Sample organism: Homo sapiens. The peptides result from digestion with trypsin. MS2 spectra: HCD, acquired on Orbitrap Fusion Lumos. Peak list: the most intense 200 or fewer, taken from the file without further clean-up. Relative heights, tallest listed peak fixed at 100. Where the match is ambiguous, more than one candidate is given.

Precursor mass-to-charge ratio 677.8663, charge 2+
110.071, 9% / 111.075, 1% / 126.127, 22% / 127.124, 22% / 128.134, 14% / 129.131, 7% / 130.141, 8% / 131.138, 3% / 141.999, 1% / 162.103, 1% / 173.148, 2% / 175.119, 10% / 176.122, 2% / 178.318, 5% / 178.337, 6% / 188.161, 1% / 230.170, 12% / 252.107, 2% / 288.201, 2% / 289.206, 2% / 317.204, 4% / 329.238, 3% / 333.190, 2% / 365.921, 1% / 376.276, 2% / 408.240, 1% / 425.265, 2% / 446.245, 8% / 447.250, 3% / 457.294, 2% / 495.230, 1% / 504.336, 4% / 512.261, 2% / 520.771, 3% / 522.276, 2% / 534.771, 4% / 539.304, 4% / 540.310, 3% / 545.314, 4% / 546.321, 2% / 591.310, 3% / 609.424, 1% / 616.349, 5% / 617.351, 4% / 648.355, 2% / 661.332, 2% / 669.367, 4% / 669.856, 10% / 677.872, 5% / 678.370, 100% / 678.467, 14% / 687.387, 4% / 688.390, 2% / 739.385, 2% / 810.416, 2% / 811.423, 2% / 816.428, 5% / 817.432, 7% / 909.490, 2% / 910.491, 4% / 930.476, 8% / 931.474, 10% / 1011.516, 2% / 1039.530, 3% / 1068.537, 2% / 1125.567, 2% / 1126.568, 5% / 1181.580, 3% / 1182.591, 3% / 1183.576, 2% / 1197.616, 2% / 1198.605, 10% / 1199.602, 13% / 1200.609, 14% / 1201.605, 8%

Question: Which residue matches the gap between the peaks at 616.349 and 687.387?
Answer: A residue mass of 71.037, that of alanine (A), matches the observed gap of 71.038.

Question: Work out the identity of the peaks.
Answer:
  175.119 y1+
  288.201 y2+
  425.265 y3+
  539.304 y4+
  739.385 y6+
  810.416 y7+
  909.490 y8+
  317.204 b1+
  446.245 b2+
  545.314 b3+
  616.349 b4+
  687.387 b5+
  816.428 b6+
  930.476 b7+
  408.240 y3-NH3+
  522.276 y4-NH3+
  289.206 a1+
  677.872 precursor++
  110.071 imm. H
  230.170 intact tag
  126.127 reporter
  127.124 reporter
  128.134 reporter
  129.131 reporter
  130.141 reporter
  131.138 reporter
  111.075 imm. H M+1
  176.122 y1+ M+1
  447.250 b2+ M+1
  546.321 b3+ M+1
  617.351 b4+ M+1
  688.390 b5+ M+1
  811.423 y7+ M+1

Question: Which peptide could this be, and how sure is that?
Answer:
1) [TMT6plex]-SEVAAENHLR: 0.99

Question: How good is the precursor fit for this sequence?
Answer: Since the calculated m/z is 677.8675, the error works out to -1.7 ppm.

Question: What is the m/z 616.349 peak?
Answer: It is b4+ at m/z 616.349: the first 4 residues (SEVA), charge 1+.

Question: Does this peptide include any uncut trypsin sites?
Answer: No.

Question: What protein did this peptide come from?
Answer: Protein disulfide-isomerase A5 (PDIA5, Q14554), residues 56 to 65.